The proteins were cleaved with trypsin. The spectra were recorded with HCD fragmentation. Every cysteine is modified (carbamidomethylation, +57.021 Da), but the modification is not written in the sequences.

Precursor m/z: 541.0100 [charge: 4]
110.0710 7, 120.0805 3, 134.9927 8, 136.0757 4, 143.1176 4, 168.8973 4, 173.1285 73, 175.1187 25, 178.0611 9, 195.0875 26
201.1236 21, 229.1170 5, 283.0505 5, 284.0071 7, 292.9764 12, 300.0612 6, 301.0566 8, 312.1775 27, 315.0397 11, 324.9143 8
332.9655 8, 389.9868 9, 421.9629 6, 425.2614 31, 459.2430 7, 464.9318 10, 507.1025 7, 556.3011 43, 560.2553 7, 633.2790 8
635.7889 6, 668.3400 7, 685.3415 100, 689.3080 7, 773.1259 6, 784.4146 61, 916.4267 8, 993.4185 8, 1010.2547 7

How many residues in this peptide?
19 amino acid residues.

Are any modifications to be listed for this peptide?
Yes, it carries oxidation on M11.

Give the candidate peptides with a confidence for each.
* GHLDHEQVGSM(ox)GLVEMLHR 99%

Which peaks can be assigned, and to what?
175.1187,y_1
312.1775,y_2
425.2614,y_3
556.3011,y_4
685.3415,y_5
229.1170,y_5³⁺
784.4146,y_6
195.0875,b_2
560.2553,b_5
916.4267,b_8
110.0710,immonium H